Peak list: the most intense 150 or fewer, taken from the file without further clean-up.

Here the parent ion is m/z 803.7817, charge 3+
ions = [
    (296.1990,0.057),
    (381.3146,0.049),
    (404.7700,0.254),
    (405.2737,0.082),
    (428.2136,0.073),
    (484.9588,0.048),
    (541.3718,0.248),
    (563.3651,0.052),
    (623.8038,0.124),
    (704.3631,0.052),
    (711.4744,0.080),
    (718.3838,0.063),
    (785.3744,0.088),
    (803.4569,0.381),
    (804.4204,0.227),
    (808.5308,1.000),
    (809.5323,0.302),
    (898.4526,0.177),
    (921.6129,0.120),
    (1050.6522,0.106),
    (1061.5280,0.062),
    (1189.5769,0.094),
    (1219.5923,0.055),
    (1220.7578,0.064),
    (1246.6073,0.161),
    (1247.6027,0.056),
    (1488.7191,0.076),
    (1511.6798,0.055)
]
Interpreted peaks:
541.3718,y5
711.4744,y7 +GI
808.5308,y8 +P
404.7700,y8(2+)
921.6129,y9 +L
1050.6522,y10 +E
1220.7578,y12 +GL
785.3744,b8
898.4526,b9 +L
1061.5280,b10 +Y
1189.5769,b11 +Q
1246.6073,b12 +G
1488.7191,b14 +LE
296.1990,int(PVV)
428.2136,int(QGLE)
405.2737,y8(2+) 13C
809.5323,y8 13C
1247.6027,b12 13C
First choice: VEGGELAELYQGLELPGIPVVVK [possible]; VEGGELAELYQGIELPGIPVVVK [possible]

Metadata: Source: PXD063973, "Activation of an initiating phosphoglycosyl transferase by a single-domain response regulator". The sample analysed here came from Myxococcus xanthus DK 1622. Recorded for this sample: strain: DK1622 background; material: cells. Digestion protease: trypsin. These are HCD spectra acquired on Orbitrap Exploris 480.